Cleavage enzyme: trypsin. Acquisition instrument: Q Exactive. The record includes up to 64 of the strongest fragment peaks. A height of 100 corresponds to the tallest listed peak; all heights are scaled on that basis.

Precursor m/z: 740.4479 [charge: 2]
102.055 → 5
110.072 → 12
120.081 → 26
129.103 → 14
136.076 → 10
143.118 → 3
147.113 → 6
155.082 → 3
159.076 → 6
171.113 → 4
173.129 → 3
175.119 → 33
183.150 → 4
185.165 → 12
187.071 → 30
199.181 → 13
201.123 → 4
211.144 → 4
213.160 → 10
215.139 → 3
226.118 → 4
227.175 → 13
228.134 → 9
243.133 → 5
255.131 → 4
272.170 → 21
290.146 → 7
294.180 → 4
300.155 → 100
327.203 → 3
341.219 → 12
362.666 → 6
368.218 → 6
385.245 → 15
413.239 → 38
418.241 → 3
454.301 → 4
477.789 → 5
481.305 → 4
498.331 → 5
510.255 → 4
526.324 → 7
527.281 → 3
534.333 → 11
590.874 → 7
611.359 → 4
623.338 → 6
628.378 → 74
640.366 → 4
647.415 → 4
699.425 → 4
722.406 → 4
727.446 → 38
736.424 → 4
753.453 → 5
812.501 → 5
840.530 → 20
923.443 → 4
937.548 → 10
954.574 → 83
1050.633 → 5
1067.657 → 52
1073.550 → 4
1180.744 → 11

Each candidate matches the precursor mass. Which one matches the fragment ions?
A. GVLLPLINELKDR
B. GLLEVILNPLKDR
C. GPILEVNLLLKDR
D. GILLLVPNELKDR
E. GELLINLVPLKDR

E, GELLINLVPLKDR. In terms of matched b and y ions, the counts are 3 for A, 8 for B, 4 for C, 4 for D and 19 for E.

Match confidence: 0.99
Peak labels:
175.119  y1
290.146  y2
418.241  y3
628.378  y5
727.446  y6
840.530  y7
954.574  y8
477.789  y8(2+)
1067.657  y9
534.333  y9(2+)
1180.744  y10
590.874  y10(2+)
647.415  y11(2+)
187.071  b2
300.155  b3
413.239  b4
526.324  b5
640.366  b6
753.453  b7
937.548  y8-NH3
1050.633  y9-NH3
623.338  b6-NH3
736.424  b7-NH3
159.076  a2
385.245  a4
498.331  a5
183.150  int PL-CO
185.165  int LV-CO
199.181  int LL-CO
211.144  int PL
213.160  int LV
215.139  int EL-CO
227.175  int LL
228.134  int IN
243.133  int EL
327.203  int NLV
341.219  int LIN
454.301  int LLIN
102.055  imm E